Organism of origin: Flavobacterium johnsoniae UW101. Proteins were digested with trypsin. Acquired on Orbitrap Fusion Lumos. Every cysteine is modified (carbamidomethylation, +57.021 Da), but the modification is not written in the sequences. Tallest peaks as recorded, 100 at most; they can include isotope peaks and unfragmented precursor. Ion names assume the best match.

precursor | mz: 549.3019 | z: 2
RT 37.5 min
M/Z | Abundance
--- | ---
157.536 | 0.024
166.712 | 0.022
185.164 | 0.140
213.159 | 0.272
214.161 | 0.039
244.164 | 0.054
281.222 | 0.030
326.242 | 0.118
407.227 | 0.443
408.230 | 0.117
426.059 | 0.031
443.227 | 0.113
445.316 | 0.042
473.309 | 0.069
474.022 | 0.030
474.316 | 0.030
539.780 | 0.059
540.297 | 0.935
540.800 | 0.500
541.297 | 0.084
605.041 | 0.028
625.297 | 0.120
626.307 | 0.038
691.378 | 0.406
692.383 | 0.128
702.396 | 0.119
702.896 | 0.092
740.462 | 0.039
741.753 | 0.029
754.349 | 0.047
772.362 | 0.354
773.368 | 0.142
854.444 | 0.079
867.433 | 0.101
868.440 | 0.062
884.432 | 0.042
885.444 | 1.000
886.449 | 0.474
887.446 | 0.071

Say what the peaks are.
y2 +PK 244.16 | y3 +Y 407.23 | y4 +W(diox) 625.30 | y5 +F 772.36 | y6 +L 885.44 | y6 2+ 443.23 | b2 +VL 213.16 | b3 +L 326.24 | b4 +F 473.31 | b5 +W(diox) 691.38 | b6 +Y 854.44 | a2 185.16 | a4 445.32 | p-H2O 2+ 540.30 | b2 13C 214.16 | y3 13C 408.23 | b4 13C 474.32 | p-H2O 2+ 13C 540.80 | p-H2O 2+ 13C2 541.30 | b5 13C 692.38 | y5 13C 773.37 | y6 13C 886.45 | y6 13C2 887.45

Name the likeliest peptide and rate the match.
VLLFW(diox)YPK
Confidence: 0.90

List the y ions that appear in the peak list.
y2, y3, y4, y5 and y6.

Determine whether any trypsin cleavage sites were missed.
None present.

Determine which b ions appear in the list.
b2, b3, b4, b5 and b6.

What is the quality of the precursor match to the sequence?
The expected m/z is 549.3051, making the error -5.9 ppm.